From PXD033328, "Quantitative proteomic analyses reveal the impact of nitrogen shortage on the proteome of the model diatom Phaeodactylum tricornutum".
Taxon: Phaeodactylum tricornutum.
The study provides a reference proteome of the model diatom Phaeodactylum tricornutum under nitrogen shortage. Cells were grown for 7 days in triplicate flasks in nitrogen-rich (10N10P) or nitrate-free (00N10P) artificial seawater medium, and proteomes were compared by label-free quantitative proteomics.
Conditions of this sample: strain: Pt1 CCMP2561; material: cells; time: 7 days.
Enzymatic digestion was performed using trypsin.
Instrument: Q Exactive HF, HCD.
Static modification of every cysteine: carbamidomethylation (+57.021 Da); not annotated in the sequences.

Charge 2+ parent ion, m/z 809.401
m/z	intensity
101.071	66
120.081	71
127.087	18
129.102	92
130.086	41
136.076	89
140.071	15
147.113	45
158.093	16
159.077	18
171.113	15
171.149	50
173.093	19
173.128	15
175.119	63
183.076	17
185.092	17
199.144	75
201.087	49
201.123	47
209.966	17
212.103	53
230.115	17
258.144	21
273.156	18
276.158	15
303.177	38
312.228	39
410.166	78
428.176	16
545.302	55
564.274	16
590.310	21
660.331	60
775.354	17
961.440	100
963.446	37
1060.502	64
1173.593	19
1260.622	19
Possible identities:
1. QTQSLVWDDIEQR, probability 90%
Monoisotopic mass: 1616.7794 Da | Bonds covered: 10 of 12 | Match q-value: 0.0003 | Protein match: J domain-containing protein (PHATRDRAFT_43133, B7FQR3) | Position in protein: 284-296 | Neutral mass: 1616.787 Da | Residues whose order the peaks leave open: Q1-T2, I10-E11
Peaks accounted for:
101.071	66	a1
120.081	71	?
127.087	18	?
129.102	92	?
130.086	41	?
136.076	89	?
140.071	15	?
147.113	45	?
158.093	16	y1-NH3
159.077	18	?
171.113	15	?
171.149	50	?
173.093	19	?
173.128	15	?
175.119	63	y1
183.076	17	?
185.092	17	?
199.144	75	?
201.087	49	?
201.123	47	?
209.966	17	?
212.103	53	b2-H2O
230.115	17	b2
258.144	21	?
273.156	18	?
276.158	15	?
303.177	38	y2
312.228	39	?
410.166	78	?
428.176	16	b4-NH3
545.302	55	y4
564.274	16	?
590.310	21	?
660.331	60	y5
775.354	17	y6
961.440	100	y7
963.446	37	?
1060.502	64	y8
1173.593	19	y9
1260.622	19	y10